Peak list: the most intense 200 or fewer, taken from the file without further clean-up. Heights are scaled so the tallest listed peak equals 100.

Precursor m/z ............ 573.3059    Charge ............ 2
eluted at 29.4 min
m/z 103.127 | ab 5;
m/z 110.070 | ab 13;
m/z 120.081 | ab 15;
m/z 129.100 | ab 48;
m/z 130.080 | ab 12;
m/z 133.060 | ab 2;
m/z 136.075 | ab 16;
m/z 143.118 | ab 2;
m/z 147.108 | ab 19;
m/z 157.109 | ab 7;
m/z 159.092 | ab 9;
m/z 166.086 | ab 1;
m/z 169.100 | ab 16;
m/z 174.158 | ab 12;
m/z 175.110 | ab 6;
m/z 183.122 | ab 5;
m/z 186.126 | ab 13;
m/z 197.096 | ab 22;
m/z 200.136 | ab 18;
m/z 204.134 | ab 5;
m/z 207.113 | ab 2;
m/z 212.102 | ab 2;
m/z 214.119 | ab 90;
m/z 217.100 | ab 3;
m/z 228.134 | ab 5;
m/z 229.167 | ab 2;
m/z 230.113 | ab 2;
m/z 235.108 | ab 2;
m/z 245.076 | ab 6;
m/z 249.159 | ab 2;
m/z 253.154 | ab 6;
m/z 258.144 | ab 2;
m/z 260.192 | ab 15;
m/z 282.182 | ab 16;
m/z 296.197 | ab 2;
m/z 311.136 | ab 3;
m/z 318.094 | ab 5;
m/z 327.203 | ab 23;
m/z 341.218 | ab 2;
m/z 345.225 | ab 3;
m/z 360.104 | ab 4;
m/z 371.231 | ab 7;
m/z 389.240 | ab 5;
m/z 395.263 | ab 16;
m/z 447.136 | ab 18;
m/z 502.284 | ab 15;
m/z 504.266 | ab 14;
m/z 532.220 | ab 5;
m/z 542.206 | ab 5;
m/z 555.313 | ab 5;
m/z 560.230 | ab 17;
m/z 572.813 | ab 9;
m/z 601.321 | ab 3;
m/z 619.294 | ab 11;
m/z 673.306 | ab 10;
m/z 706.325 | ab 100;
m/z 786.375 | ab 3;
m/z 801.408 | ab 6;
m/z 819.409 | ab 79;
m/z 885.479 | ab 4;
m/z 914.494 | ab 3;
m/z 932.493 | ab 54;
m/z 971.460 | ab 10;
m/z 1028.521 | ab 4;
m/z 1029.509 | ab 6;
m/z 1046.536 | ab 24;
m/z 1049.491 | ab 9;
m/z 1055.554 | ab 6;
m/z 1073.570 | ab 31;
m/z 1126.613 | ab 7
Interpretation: VNLLSDDEIK 99%
Elemental formula: C49H84N12O19; Backbone bonds with an ion: 7 of 9; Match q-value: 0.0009; Precursor neutral mass: 1144.597 Da; Order taken from the database: E8-K10
Labelled peaks:
| m/z | ion |
|---|---|
| 186.13 | a2 |
| 214.12 | b2 |
| 228.13 | int NL |
| 245.08 | int DE |
| 318.09 | int SDD |
| 327.20 | b3 |
| 341.22 | int NLL |
| 360.10 | int DDE |
| 371.23 | y3-H2O |
| 389.24 | y3 |
| 447.14 | int SDDE |
| 504.27 | y4 |
| 619.29 | y5 |
| 706.33 | y6 |
| 819.41 | y7 |
| 932.49 | y8 |
| 1028.52 | y9-H2O |
| 1029.51 | y9-NH3 |
| 1046.54 | y9 |

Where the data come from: Proteins were subjected to digestion with trypsin.